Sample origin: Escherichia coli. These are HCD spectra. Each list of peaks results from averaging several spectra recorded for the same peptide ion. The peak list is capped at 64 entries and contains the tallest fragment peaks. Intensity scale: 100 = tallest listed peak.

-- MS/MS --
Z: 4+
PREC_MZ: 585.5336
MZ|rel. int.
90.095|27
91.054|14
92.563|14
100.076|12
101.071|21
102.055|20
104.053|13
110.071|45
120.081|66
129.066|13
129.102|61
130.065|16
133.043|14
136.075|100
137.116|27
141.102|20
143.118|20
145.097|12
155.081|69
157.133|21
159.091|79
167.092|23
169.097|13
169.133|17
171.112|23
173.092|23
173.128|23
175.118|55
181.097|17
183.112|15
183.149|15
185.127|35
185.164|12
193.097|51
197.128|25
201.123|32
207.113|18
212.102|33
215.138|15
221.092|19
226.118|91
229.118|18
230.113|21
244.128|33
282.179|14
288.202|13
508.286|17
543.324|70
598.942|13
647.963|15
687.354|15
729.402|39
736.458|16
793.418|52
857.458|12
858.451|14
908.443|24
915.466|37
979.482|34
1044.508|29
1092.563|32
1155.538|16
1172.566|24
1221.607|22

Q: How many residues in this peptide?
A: It contains 20 residues.

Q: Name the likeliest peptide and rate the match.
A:
* ATAIWM(ox)SFDKQEGEWPTGLR, fairly confident, 85%
* ATAIW(ox)MSFDKQEGEWPTGLR, doubtful, 10%
The site of the modification is ambiguous.

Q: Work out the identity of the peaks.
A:
101.07,immonium Q
102.06,immonium E
104.05,immonium M
120.08,immonium F
145.10,a2+
155.08,b2-H2O+
159.09,immonium W
173.09,b2+
175.12,y1+
226.12,b3-H2O+
244.13,b3+
288.20,y2+
543.32,y5+
729.40,y6+
858.45,y7+
915.47,y8+
1044.51,y9+
1155.54,y10-NH3+
1172.57,y10+

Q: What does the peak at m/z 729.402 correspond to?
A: At m/z 729.402 the ion is y6+, which denotes the last 6 residues (WPTGLR), charge 1+.

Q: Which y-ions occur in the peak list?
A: y1, y2, y5, y6, y7, y8, y9 and y10.